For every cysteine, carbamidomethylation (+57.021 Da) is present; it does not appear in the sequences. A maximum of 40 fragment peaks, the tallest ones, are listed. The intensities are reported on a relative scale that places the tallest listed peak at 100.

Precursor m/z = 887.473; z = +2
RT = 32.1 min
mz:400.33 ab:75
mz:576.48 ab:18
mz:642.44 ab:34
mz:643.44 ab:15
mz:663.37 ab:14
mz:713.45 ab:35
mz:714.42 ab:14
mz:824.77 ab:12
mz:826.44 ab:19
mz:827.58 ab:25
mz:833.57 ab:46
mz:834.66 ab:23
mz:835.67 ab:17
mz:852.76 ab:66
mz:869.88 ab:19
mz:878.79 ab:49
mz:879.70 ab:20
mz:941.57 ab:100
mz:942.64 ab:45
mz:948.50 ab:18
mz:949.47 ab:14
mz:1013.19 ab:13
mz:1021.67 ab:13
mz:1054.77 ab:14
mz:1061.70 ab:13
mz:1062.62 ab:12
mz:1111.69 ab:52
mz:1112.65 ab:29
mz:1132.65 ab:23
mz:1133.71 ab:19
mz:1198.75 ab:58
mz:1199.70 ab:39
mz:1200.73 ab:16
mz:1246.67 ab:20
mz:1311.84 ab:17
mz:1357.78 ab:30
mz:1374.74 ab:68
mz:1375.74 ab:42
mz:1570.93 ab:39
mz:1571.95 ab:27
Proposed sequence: YLADLSGIDLANQPVGK
How sure: almost certain
Other possibilities: none found
Molecular formula: C79H128N20O26; Calculated monoisotopic mass: 1772.9309 Da; Matched intensity: 80%; Backbone bonds with an ion: 11 of 16; Residues the ladder does not order: Y1-D4, P14-V15, G16-K17
What each peak is: y(4) = 400.33, y(6) +NQ = 642.44, y(7) +A = 713.45, y(8) +L = 826.44, y(9) +D = 941.57, y(10) +I = 1054.77, y(11) +G = 1111.69, y(12) +S = 1198.75, y(13) +L = 1311.84, b(5) = 576.48, b(6) +S = 663.37, b(8) +GI = 833.57, b(9) +D = 948.50, b(10) +L = 1061.70, b(11) +A = 1132.65, b(12) +N = 1246.67, b(13) +Q = 1374.74, b(15) +PV = 1570.93, parent-H2O²⁺ = 878.79, y(6) isotope = 643.44, y(7) isotope = 714.42, b(8) isotope = 834.66, y(9) isotope = 942.64, b(9) isotope = 949.47, y(11) isotope = 1112.65, b(11) isotope = 1133.71, y(12) isotope = 1199.70, b(13) isotope = 1375.74, b(15) isotope = 1571.95

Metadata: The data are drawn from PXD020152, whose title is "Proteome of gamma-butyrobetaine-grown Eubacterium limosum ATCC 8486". The sample derives from Eubacterium limosum. Proteins were cut into peptides with trypsin. Spectrometer: Orbitrap Fusion. Fragment masses are of low resolution, good to about 0.5 m/z.